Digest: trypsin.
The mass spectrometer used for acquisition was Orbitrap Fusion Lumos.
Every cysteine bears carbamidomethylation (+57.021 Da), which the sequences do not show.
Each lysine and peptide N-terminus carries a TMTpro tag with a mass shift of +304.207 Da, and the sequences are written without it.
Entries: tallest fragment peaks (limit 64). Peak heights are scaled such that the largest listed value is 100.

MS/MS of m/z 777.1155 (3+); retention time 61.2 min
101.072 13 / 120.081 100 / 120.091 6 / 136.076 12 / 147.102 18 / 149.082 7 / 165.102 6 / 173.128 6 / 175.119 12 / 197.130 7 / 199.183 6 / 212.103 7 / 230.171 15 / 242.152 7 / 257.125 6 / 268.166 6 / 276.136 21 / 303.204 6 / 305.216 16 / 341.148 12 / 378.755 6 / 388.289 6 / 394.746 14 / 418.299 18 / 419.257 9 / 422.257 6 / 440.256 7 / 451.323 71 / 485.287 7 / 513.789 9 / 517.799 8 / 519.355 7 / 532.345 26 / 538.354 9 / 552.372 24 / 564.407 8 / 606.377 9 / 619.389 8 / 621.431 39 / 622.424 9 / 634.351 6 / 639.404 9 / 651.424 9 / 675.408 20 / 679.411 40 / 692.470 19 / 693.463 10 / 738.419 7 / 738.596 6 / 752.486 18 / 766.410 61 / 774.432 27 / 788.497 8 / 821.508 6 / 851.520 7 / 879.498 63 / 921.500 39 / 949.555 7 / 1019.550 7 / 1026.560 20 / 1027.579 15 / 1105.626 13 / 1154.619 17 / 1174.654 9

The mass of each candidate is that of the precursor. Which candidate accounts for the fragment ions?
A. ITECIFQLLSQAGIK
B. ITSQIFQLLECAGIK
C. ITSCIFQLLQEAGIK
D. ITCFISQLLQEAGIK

Select C (ITSCIFQLLQEAGIK). b and y ions matched to peaks: 7 for A, 7 for B, 13 for C and 10 for D.

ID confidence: high
Assignments:
- y1, 451.323
- y2, 564.407
- y3, 621.431
- y4, 692.470
- y5, 821.508
- y6, 949.555
- b1, 418.299
- b2, 519.355
- b3, 606.377
- b4, 766.410
- b5, 879.498
- b6, 1026.560
- b7, 1154.619
- a4, 738.419
- QL internal, 242.152
- FQ internal, 276.136
- immonium Q, 101.072
- immonium F, 120.081
- intact tag, 305.216